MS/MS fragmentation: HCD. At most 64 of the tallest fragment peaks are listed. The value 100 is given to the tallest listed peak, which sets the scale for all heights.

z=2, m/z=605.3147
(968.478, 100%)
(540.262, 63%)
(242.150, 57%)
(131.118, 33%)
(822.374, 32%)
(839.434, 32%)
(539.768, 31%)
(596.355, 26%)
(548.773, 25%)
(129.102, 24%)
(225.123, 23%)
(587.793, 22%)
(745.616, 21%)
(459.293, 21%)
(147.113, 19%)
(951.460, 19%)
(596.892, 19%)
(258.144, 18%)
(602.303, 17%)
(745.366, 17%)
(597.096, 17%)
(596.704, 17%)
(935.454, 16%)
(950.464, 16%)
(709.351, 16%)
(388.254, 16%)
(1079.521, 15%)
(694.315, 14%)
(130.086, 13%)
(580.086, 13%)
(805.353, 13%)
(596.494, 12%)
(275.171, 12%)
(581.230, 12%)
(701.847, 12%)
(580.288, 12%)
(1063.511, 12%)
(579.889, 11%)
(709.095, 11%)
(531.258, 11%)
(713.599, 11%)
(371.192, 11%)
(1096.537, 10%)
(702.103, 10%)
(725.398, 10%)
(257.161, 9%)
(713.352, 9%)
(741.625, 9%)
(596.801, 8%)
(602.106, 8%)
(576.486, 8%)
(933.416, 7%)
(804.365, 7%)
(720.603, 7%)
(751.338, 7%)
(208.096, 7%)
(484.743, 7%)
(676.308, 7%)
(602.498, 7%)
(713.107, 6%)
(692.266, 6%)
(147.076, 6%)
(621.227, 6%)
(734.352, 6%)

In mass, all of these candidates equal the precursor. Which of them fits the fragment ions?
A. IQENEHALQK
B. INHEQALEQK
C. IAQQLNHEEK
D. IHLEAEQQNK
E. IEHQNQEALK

Pick A, IQENEHALQK. Tally of matched b and y ions: 17 for A, 6 for B, 4 for C, 4 for D and 4 for E.

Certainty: high
Assigned peaks:
- 129.102: y1-H2O
- 130.086: y1-NH3
- 147.113: y1
- 225.123: b2-NH3
- 242.150: b2
- 257.161: y2-H2O
- 258.144: y2-NH3
- 275.171: y2
- 371.192: b3
- 388.254: y3
- 459.293: y4
- 484.743: y8++
- 539.768: y9-H2O++
- 540.262: y9-NH3++
- 548.773: y9++
- 596.355: y5
- 596.801: precursor-NH3++
- 725.398: y6
- 751.338: b6
- 804.365: b7-H2O
- 805.353: b7-NH3
- 822.374: b7
- 839.434: y7
- 935.454: b8
- 950.464: y8-H2O
- 951.460: y8-NH3
- 968.478: y8
- 1063.511: b9
- 1096.537: y9